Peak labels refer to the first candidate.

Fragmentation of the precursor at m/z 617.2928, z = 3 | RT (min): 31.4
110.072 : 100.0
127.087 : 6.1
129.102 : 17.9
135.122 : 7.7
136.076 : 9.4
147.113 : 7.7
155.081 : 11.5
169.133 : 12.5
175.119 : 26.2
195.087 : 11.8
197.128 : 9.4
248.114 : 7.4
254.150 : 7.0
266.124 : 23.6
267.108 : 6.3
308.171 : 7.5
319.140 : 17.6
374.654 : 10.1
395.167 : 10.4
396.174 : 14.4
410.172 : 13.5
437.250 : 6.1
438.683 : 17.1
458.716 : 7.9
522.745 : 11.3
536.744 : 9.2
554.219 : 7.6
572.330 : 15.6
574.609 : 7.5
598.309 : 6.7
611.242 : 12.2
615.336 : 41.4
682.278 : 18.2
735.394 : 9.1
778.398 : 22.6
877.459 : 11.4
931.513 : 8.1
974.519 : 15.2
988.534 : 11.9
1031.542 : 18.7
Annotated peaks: [(175.119, "y(1)"), (615.336, "y(4)"), (308.171, "y(4) 2+"), (778.398, "y(5)"), (877.459, "y(6)"), (974.519, "y(7)"), (1031.542, "y(8)"), (574.609, "y(14) 3+"), (266.124, "b(3)"), (395.167, "b(4)"), (611.242, "b(6)"), (682.278, "b(7)"), (410.172, "b(8) 2+"), (438.683, "b(9) 2+"), (536.744, "b(11) 2+"), (598.309, "y(4)-NH3"), (248.114, "b(3)-H2O"), (127.087, "int. GP-CO"), (155.081, "int. GP"), (169.133, "int. PV-CO"), (195.087, "int. GH"), (197.128, "int. PV"), (254.150, "int. GPV"), (267.108, "int. HE"), (110.072, "immonium H"), (136.076, "immonium Y")]
Candidates:
- AGHESEAHGPVYPWR[Deamidated]R, high
Theoretical neutral mass: 1848.8656 Da; Intensity explained: 74%; Bonds covered: 11 of 15; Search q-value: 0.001; Protein: Cartilage intermediate layer protein 2 (Cilp2, D3Z7H8); Position in protein: 874-889; Observed mass: 1848.857 Da; Order not shown by the fragments: A1-G2, S5-E6, P13-R15

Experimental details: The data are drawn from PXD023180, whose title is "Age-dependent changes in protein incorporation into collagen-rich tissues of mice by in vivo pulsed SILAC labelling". Taxonomy: Mus musculus. Sample details: treatment: pulsed SILAC heavy lysine diet. Protease used: trypsin. Acquired with HCD fragmentation.